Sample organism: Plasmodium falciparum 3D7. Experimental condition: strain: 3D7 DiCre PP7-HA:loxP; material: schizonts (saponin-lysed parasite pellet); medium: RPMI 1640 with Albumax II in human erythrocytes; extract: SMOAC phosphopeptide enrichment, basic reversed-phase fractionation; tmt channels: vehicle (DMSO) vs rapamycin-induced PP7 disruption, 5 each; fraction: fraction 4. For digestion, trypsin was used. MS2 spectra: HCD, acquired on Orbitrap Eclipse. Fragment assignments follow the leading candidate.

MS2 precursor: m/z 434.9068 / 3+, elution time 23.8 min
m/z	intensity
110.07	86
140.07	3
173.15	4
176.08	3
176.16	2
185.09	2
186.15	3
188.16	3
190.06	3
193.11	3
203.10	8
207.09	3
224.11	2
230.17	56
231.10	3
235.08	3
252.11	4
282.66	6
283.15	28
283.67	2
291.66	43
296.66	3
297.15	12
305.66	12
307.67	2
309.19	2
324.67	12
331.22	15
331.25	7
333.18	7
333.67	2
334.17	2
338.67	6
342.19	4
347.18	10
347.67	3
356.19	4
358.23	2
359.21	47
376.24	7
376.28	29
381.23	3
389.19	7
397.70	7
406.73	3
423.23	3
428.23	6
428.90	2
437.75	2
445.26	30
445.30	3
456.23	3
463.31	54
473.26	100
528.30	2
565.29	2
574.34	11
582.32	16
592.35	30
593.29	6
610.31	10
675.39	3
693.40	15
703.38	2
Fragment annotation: y_1 at 376.28, y_2 at 463.31, y_3 at 592.35, y_4 at 693.40, b_1 at 359.21, b_2 at 473.26, b_3 at 610.31, b_3²⁺ at 305.66, b_4²⁺ at 356.19, y_2-H2O at 445.30, y_3-H2O at 574.34, y_4-H2O at 675.39, y_5-H2O²⁺ at 406.73, b_2-NH3 at 456.23, b_3-NH3 at 593.29, b_3-H2O²⁺ at 296.66, b_3-NH3²⁺ at 297.15, b_4-H2O²⁺ at 347.18, b_4-NH3²⁺ at 347.67, a_1 at 331.22, a_2 at 445.26, a_3 at 582.32, precursor-H2O³⁺ at 428.90, internal TE-CO at 203.10, internal NH-CO at 224.11, internal TE at 231.10, internal NH at 252.11, imm H at 110.07, tag ion at 230.17
Match: [+229.1629]-ENHTESK[+229.1629], secure
PTMs: a TMT 6/10/11-plex tag on the N-terminus and a TMT 6/10/11-plex tag on K7
Formula: C49[13C]8H93N13[15N]2O19
Monoisotopic mass: 1301.6981 Da
Error: +0.3 ppm
Order not shown by the fragments: none